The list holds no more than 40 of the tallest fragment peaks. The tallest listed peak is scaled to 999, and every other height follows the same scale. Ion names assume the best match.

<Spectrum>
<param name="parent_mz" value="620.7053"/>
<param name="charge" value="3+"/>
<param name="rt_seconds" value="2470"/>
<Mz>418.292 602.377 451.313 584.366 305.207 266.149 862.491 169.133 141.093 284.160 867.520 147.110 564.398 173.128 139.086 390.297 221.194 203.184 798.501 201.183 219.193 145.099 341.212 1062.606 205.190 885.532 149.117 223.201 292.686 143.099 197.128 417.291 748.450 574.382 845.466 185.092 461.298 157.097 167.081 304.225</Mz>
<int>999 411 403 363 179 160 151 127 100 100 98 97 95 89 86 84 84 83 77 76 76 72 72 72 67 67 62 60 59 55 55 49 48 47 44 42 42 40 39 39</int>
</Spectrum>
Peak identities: 451.313 [y1], 564.398 [y2], 748.450 [y4], 862.491 [y5], 1062.606 [y7], 418.292 [b1], 602.377 [b3], 798.501 [b5], 885.532 [b6], 845.466 [y5-NH3], 584.366 [b3-H2O], 867.520 [b6-H2O], 390.297 [a1], 574.382 [a3], 157.097 [int PS-CO], 167.081 [int PS-H2O], 169.133 [int PV-CO], 185.092 [int PS], 197.128 [int PV], 266.149 [int SPV-H2O], 284.160 [int SPV]
ID: [iTRAQ8plex]-LPSPVSLNSN[Ammonia-loss]IK[iTRAQ8plex]
Estimated confidence: 60%
Lower-ranked matches: [iTRAQ8plex]-LPSPVSLN[Ammonia-loss]SNIK[iTRAQ8plex] (15%); something unlisted (25%)
Too few site-determining ions to place the modification firmly.
Observed mass: 1859.094 Da

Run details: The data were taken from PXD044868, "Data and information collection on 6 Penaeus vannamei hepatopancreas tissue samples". The specimen is from Penaeus vannamei. Recorded for this sample: material: hepatopancreas; treatment: white spot syndrome virus infection; time: 12 h post infection. Protease: trypsin. The mass spectrometer used for acquisition was Q Exactive HF.